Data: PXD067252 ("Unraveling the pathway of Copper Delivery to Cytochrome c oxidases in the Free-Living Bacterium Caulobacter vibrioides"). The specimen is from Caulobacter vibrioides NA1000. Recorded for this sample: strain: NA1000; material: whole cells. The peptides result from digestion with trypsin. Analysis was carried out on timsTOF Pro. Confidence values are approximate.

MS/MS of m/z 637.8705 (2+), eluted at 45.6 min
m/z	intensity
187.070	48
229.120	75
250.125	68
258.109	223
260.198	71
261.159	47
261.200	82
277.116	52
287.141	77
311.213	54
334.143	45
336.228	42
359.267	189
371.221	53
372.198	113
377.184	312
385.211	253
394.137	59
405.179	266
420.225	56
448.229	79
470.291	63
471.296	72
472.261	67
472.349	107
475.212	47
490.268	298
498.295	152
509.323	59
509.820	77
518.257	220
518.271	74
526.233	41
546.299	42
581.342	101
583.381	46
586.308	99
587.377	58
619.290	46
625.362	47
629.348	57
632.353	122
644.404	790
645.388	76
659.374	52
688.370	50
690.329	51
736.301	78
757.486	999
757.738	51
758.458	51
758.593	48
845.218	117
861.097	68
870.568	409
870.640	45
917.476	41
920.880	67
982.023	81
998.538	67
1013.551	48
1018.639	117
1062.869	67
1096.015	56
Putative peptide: AGEFILGDIVLK
ID confidence: 0.99
Runners-up: none found
PTMs: none
Monoisotopic mass: 1273.7282 Da
Intensity explained: 52%
Bond coverage: 8 of 11
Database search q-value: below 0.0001
Precursor neutral mass: 1273.726 Da
Order not shown by the fragments: A1-E3, L11-K12
Peak annotations:
260.198 y2+
359.267 y3+
472.349 y4+
587.377 y5+
644.404 y6+
757.486 y7+
870.568 y8+
509.323 y9++
258.109 b3+
405.179 b4+
688.370 b7+
377.184 a4+
229.120 internal-DI
261.159 internal-FI
334.143 internal-GEF
385.211 internal-GDIV